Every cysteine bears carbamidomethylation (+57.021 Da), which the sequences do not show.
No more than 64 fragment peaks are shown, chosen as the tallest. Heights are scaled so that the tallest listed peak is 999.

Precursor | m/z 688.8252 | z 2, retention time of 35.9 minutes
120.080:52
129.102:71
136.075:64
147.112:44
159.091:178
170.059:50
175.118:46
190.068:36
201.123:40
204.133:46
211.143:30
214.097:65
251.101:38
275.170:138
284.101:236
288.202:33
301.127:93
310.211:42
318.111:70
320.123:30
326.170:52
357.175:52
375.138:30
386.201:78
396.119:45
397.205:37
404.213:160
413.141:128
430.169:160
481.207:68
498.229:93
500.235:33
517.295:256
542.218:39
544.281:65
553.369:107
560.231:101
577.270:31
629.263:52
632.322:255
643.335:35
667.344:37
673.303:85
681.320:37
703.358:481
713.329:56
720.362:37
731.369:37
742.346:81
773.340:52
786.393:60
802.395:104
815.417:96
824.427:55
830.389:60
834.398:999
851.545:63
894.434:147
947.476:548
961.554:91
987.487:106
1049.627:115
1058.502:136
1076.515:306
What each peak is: 147.112 = y1, 204.133 = y2, 275.170 = y3, 404.213 = y4, 517.295 = y5, 632.322 = y6, 703.358 = y7, 834.398 = y8, 947.476 = y9, 1076.515 = y10, 301.127 = b2, 430.169 = b3, 129.102 = y1-H2O, 386.201 = y4-H2O, 284.101 = b2-NH3, 413.141 = b3-NH3, 318.111 = int MAD, 357.175 = int NEI, 159.091 = Imm-W
Proposed peptides:
- WNEIMADIEAGK (confidence 99%)
Modifications: none; Monoisotopic mass: 1375.6442 Da; Precursor error: -6.1 ppm; Source protein: Alpha-1,4 glucan phosphorylase (PPAR00522_LOCUS10682, A0A7S0V133); Measured neutral mass: 1375.636 Da

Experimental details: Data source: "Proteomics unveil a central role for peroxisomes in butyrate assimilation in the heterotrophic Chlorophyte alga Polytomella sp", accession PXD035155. The biological material was derived from Polytomella sp. SAG 198.80. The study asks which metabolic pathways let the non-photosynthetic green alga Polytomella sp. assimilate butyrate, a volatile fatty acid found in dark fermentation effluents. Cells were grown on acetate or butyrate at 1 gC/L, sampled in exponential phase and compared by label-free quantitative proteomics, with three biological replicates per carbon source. The sample was digested using trypsin. Tandem mass spectra were obtained on Q Exactive HF.